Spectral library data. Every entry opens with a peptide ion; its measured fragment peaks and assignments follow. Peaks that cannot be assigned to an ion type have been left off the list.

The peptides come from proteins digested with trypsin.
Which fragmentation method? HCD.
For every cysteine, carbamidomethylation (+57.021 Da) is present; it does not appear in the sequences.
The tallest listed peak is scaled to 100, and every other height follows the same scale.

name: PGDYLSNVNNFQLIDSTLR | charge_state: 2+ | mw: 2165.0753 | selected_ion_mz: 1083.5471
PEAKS
[120.08,4] <F immonium>
[136.08,8] <Y immonium>
[155.08,5] <b2>
[175.12,14] <y1>
[186.12,9] <NV-CO internal>
[214.12,21] <NV internal>
[270.11,55] <b3>
[288.20,5] <y2>
[336.12,5] <GDY internal>
[389.25,6] <y3>
[405.18,36] <a4>
[433.17,43] <b4>
[476.28,45] <y4>
[518.26,28] <a5>
[546.26,23] <b5>
[591.31,41] <y5>
[615.28,11] <b6-H2O>
[633.29,14] <b6>
[704.40,24] <y6>
[729.32,4] <b7-H2O>
[730.31,10] <b7-NH3>
[747.33,13] <b7>
[817.48,25] <y7>
[846.40,20] <b8>
[928.50,4] <y8-NH3>
[945.54,29] <y8>
[960.45,4] <b9>
[1074.53,13] <p-H2O^2+>
[1092.61,29] <y9>
[1206.65,31] <y10>
[1221.56,5] <b11>
[1303.67,14] <y11-NH3>
[1320.69,100] <y11>
[1419.76,29] <y12>
[1533.81,28] <y13>
[1575.78,5] <b14>
[1603.80,9] <y14-NH3>
[1620.83,70] <y14>
[1733.94,14] <y15>
END
Est. probability: 99%

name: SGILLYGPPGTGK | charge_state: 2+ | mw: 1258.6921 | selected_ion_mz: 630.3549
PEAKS
[129.10,100] <y1-H2O>
[130.09,14] <y1-NH3>
[136.08,93] <Y immonium>
[147.11,30] <y1>
[186.12,26] <y2-H2O>
[230.15,20] <a3>
[240.13,15] <b3-H2O>
[258.14,86] <b3>
[343.23,19] <a4>
[371.23,34] <b4>
[459.26,11] <y5>
[556.31,68] <y6>
[613.33,89] <y7>
[776.39,100] <y8>
[889.48,44] <y9>
[1002.57,19] <y10>
END
Est. probability: 99%